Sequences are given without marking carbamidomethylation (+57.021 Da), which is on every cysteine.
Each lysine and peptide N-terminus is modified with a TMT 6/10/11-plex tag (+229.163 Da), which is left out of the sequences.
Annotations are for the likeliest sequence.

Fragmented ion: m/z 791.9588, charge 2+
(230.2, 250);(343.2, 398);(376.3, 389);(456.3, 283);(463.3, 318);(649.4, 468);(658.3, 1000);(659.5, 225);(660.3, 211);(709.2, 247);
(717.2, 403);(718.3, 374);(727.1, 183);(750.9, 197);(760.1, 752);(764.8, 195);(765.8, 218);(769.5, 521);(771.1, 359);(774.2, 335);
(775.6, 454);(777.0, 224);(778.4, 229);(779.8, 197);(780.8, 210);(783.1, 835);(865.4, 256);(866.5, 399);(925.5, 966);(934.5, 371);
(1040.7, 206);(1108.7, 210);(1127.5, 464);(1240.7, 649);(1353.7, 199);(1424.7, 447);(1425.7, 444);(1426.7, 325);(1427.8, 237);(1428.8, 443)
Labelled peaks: 376.3 y1 +K, 463.3 y2 +S, 649.4 y4 +SV, 778.4 y5 +E, 925.5 y6 +F, 1040.7 y7 +D, 1127.5 y8 +S, 1240.7 y9 +I, 343.2 b1 +I, 456.3 b2 +I, 658.3 b4 +SD, 934.5 b6 +FE, 783.1 prec-18^2+, 659.5 b4 13C
Peptide: IISDFESVSK (almost certain)
Molecular formula: C66[13C]8H121N13[15N]2O22; Theoretical neutral mass: 1581.9020 Da; Precursor error: +0.7 ppm; Matched intensity: 45%; Cleavages seen: 8 of 9; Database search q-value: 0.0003; Organism: Homo sapiens; Observed mass: 1581.903 Da; Order taken from the database: S7-V8

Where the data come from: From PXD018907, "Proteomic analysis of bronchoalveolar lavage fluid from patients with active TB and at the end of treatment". The sample was taken from Homo sapiens. The sample: material: bronchoalveolar lavage fluid supernatant; mixed groups: active TB pretreatment and end of treatment in one TMT set; extract: albumin and IgG depleted, C18 StageTip fractionated peptides; fraction: fraction 5. Proteolytic enzyme: trypsin. Instrument used: Orbitrap Fusion Lumos. Fragmentation used: CID. Low-resolution MS/MS; allow 0.5 m/z on fragment masses.